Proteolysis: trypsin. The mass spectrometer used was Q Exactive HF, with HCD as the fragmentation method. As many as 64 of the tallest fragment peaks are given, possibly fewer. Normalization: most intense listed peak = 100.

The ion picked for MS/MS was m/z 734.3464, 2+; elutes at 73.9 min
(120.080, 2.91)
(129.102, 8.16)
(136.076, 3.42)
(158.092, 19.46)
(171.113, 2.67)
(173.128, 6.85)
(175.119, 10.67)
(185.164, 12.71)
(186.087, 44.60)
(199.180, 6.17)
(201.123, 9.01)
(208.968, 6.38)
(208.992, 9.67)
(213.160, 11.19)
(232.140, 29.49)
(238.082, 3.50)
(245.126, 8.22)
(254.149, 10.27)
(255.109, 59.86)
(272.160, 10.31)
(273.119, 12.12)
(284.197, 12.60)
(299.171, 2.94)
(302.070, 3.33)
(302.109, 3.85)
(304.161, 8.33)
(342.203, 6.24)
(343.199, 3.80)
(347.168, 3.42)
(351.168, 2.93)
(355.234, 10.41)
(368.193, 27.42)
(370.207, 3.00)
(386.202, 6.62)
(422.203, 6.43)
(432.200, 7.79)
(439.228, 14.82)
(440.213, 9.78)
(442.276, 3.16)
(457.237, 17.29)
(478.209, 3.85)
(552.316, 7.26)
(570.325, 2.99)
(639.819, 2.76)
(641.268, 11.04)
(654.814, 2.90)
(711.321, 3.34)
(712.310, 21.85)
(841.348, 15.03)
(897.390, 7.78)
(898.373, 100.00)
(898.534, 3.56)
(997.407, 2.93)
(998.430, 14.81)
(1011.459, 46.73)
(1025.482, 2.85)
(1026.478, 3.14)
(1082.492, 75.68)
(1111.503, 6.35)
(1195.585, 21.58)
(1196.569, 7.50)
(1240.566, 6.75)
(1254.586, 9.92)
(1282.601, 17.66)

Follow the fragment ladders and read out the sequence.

Precursor record: m/z 734.3464 | charge 2+ | neutral mass 1466.678 Da.

Start at 19.018 (water plus a proton) and follow the y series from the C-terminus:
y1 175.119: +156.101 = R
y2 232.140: +57.021 = G
y3 347.168: +115.028 = D
y4 478.209: +131.041 = M
y5 641.268: +163.059 = Y
y6 712.310: +71.042 = A
y7 841.348: +129.038 = E
y8 898.373: +57.025 = G
y9 1011.459: +113.086 = L/I
y10 1082.492: +71.033 = A
y11 1195.585: +113.093 = L/I
y12 1282.601: +87.016 = S
Difference between MH+ and the last y ion: 185.08 = a gap (could be A + N, or G + Q, in either order)

b ladder, starting at 1.007 for a proton, read from the N-terminus:
b2 186.087: +185.080 = a gap (could be A + N, or G + Q, in either order)
b3 273.119: +87.032 = S
b4 386.202: +113.083 = L/I
b5 457.237: +71.035 = A
b6 570.325: +113.088 = L/I

The steps fix <185.080>SLALGEAYMDGR, where a mass stands for residues that they leave open. L is written for L/I.

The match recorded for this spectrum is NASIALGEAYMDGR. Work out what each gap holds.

185.080: NA, 185.080 by calculation
Total: 1466.682 Da calculated, 1466.678 Da from the precursor.

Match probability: 99%
Assigned peaks: 898.37 = y8+, 1082.49 = y10+, 255.11 = b3-H2O+, 1011.46 = y9+, 186.09 = b2+, 232.14 = y2+, 368.19 = b4-H2O+, 712.31 = y6+, 1195.59 = y11+, 158.09 = a2+, 1282.60 = y12+, 457.24 = b5+, 841.35 = y7+, 439.23 = b5-H2O+, 273.12 = b3+, 641.27 = y5+, 175.12 = y1+, 355.23 = int IALG, 272.16 = int ASI, 254.15 = int ASI-H2O, 440.21 = b5-NH3+, 201.12 = int SI, 245.13 = a3+, 552.32 = b6-H2O+, 173.13 = int SI-CO, 386.20 = b4+, 478.21 = y4+, 343.20 = int ASIA, 347.17 = y3+, 136.08 = imm. Y, 570.33 = b6+, 171.11 = int LG